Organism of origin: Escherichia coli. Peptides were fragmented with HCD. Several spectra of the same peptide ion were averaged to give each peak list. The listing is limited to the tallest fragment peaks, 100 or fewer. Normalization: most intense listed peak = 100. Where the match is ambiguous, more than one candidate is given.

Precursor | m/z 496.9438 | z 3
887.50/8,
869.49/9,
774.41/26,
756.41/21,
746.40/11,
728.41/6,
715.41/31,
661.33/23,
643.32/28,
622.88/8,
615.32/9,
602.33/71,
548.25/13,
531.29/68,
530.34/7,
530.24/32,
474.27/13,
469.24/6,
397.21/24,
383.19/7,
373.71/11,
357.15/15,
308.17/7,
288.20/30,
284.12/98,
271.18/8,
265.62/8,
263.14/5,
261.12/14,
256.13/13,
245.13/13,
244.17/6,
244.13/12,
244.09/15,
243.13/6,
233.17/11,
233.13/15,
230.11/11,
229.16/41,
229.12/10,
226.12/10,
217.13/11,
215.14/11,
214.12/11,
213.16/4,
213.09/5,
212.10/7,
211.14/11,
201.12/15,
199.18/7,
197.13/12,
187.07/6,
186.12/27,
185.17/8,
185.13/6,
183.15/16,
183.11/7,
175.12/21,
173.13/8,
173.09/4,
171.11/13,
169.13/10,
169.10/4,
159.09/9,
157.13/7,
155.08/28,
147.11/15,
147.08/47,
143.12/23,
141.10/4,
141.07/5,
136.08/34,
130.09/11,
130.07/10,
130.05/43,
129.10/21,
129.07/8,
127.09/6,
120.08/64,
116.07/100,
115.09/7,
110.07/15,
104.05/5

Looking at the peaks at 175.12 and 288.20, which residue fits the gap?
Here the gap is 113.08, a match for leucine or isoleucine (L/I) with its residue mass of 113.08.

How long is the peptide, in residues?
13 residues long.

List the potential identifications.
EDFRIILAGGELR
Reliability: confident, 99%

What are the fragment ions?
175.12 y_1 +R; 288.20 y_2 +L; 474.27 y_4 +GE; 531.29 y_5 +G; 602.33 y_6 +A; 715.41 y_7 +L; 622.88 y_11++; 548.25 b_4; 661.33 b_5 +I; 774.41 b_6 +I; 887.50 b_7 +L; 271.18 y_2-NH3; 530.24 b_4-H2O; 265.62 b_4-H2O++; 643.32 b_5-H2O; 756.41 b_6-H2O; 869.49 b_7-H2O; 244.09 internal-GGE; 120.08 imm. F